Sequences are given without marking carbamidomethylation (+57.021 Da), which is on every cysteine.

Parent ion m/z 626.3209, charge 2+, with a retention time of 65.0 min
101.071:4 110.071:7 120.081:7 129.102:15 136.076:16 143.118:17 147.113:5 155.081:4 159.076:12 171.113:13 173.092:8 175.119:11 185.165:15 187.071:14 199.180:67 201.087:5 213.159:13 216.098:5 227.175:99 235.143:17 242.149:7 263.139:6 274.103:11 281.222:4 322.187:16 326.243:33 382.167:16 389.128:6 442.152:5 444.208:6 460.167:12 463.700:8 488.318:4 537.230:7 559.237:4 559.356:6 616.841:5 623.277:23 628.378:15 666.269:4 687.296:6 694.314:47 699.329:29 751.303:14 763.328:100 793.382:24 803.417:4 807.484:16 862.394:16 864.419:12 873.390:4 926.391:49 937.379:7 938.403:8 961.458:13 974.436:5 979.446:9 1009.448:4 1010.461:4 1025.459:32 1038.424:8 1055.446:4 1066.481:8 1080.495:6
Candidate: LLVYPENM(+15.99)EK
How sure: high, 99%
Alternative assignments: none in contention
Elemental formula: C56H90N12O18S
Error: +4.4 ppm
Matched intensity: 57%
Cleavages seen: 6 of 9
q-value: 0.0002
Stretches of unproven order: N7-E9
Fragment annotation:
101.071 4 ?
110.071 7 ?
120.081 7 ?
129.102 15 y1-H2O+
136.076 16 imm. Y
143.118 17 ?
147.113 5 y1+
155.081 4 ?
159.076 12 ?
171.113 13 ?
173.092 8 ?
175.119 11 ?
185.165 15 int LV-CO
187.071 14 ?
199.180 67 a2+
201.087 5 ?
213.159 13 int LV
216.098 5 ?
227.175 99 b2+
235.143 17 int VY-CO
242.149 7 ?
263.139 6 int VY
274.103 11 ?
281.222 4 ?
322.187 16 ?
326.243 33 b3+
382.167 16 y6++
389.128 6 ?
442.152 5 ?
444.208 6 ?
460.167 12 ?
463.700 8 y7++
488.318 4 ?
537.230 7 y4+
559.237 4 ?
559.356 6 ?
616.841 5 ?
623.277 23 ?
628.378 15 ?
666.269 4 y5+
687.296 6 ?
694.314 47 ?
699.329 29 y6-CH4SO+
751.303 14 ?
763.328 100 y6+
793.382 24 ?
803.417 4 ?
807.484 16 ?
862.394 16 y7-CH4SO+
864.419 12 ?
873.390 4 ?
926.391 49 y7+
937.379 7 ?
938.403 8 ?
961.458 13 y8-CH4SO+
974.436 5 ?
979.446 9 ?
1009.448 4 ?
1010.461 4 ?
1025.459 32 y8+
1038.424 8 ?
1055.446 4 ?
1066.481 8 ?
1080.495 6 ?
Likely interfering peptide: DASDAVAGEDFR/2 at m/z 626.78, with y1+ 175.119 | b2+ 187.071 | b3+ 274.103 | y2+ 322.187 | b4+ 389.128 | b5+ 460.167 | b6+ 559.237 | y5+ 623.277 | b8+ 687.296 | y6+ 694.314 | y7+ 793.382 | y8+ 864.419 | y9+ 979.446 | y10+ 1066.481

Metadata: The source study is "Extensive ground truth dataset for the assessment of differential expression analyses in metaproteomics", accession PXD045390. Peptides were generated by digestion with trypsin. MS/MS on Orbitrap Exploris 480, fragmentation by HCD.